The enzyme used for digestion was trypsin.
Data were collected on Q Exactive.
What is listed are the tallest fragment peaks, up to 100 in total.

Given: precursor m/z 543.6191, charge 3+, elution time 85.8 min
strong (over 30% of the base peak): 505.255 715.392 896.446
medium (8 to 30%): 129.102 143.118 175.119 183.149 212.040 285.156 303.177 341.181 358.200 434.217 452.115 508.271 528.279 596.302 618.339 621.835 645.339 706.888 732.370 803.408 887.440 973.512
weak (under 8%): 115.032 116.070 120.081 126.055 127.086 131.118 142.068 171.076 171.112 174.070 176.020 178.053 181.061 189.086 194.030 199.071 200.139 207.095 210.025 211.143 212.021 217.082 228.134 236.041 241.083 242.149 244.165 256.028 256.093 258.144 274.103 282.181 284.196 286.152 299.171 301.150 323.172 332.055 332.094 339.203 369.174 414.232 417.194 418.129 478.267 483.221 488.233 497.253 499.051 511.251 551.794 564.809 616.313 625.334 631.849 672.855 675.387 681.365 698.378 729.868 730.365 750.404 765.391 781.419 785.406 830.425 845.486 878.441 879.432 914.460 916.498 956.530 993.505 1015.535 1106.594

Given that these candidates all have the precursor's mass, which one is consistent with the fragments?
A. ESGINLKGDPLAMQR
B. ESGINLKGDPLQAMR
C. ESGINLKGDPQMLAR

Final answer: A, ESGINLKGDPLAMQR.

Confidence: almost certain
Peak assignments: y1 = 175.119, int PL-28 = 183.149, a2 = 189.086, b2-18 = 199.071, int IN-28 = 200.139, int PL = 211.143, b2 = 217.082, int IN = 228.134, b3-18 = 256.093, int SGI = 258.144, b3 = 274.103, int PLA = 282.181, int GIN = 285.156, y2-17 = 286.152, int KGD = 301.150, y2 = 303.177, y6^2+ = 358.200, b4-18 = 369.174, int LKGD = 414.232, y3-17 = 417.194, y3 = 434.217, b5-18 = 483.221, y4-17 = 488.233, b10-18^2+ = 497.253, y4 = 505.255, y9^2+ = 508.271, y10^2+ = 564.809, b6-18 = 596.302, y5 = 618.339, y11^2+ = 621.835, y13^2+ = 706.888, y6 = 715.392, y14^2+ = 750.404, b8-18 = 781.419, y7 = 830.425, y8 = 887.440, b9-18 = 896.446, b9 = 914.460, b10-18 = 993.505, y9 = 1015.535, b11-18 = 1106.594
Apparently also in the isolation window: IGLASPEMIR (2+, m/z 543.80): b2 = 171.112, b3 = 284.196, y5 = 645.339, y6 = 732.370, y7 = 803.408, y8 = 916.498, y9 = 973.512